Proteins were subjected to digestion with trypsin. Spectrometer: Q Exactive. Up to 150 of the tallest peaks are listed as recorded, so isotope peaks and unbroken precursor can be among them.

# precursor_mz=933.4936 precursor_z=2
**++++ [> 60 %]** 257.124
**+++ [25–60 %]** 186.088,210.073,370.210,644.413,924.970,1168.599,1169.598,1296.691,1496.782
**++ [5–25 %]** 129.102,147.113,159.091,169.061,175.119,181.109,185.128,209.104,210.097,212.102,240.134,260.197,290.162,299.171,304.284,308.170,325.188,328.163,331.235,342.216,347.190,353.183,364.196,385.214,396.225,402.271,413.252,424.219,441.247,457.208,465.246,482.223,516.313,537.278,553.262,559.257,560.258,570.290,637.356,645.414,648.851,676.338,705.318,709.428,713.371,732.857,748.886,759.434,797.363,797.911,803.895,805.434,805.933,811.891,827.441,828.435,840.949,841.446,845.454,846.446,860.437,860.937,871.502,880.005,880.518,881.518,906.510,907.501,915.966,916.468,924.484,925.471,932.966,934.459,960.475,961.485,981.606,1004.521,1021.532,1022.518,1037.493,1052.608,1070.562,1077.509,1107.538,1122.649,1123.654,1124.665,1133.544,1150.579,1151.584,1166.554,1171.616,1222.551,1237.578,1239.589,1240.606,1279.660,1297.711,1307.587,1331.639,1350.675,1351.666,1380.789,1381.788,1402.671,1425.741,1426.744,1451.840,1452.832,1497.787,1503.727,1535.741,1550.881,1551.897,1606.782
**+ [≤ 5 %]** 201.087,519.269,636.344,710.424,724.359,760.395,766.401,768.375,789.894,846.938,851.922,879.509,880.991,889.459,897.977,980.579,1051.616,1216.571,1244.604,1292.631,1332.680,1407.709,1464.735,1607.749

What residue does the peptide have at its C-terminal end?
Lysine, symbol K.

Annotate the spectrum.
257.124 is b3 | 186.088 is b2 | 1168.599 is y10 | 924.970 is precursor-17^2 | 370.210 is b4 | 1296.691 is y11 | 644.413 is y6 | 1496.782 is y13 | 1169.598 is y10 13C | 1425.741 is y12 | 1021.532 is y9 | 129.102 is y1-18 | 906.510 is y8 | 1350.675 is b12 | 1497.787 is y13 13C | 960.475 is b9 | 260.197 is y2 | 1426.744 is y12 13C | 331.235 is y3 | 845.454 is b8 | 441.247 is b5 | 342.216 is a4 | 1279.660 is y11-17 | 402.271 is y4 | 516.313 is y5 | 570.290 is b6 | 147.113 is y1 | 925.471 is precursor-17^2 13C | 1150.579 is y10-18 | 841.446 is y15^2 13C | 805.933 is y14^2 13C | 924.484 is precursor-18^2 | 748.886 is y13^2 | 805.434 is y14^2 | 1151.584 is y10-18 13C | 759.434 is y7 | 840.949 is y15^2 | 553.262 is b6-17 | 648.851 is y11^2 | 299.171 is internal NAL | 169.061 is b2-17 | 353.183 is b4-17 | 827.441 is b8-18 | 424.219 is b5-17 | 645.414 is y6 13C | 185.128 is internal AL | 1535.741 is b14 | 803.895 is b15^2 | 961.485 is b9 13C | 1107.538 is b10 | 713.371 is y12^2 | 828.435 is b8-17 | 1606.782 is b15 | 860.937 is b16^2 13C | 413.252 is a5 | 860.437 is b16^2 | 732.857 is b13^2 | 1004.521 is y9-17 | 1464.735 is b13 | 1407.709 is y12-18 | 897.977 is y16^2 | 201.087 is internal AE | 889.459 is y16-17^2 | 851.922 is b16-17^2 | 768.375 is b14^2 | 724.359 is b13-17^2 | 1332.680 is b12-18

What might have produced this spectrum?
{"ANALAEKFDFDKNAALK": 0.99}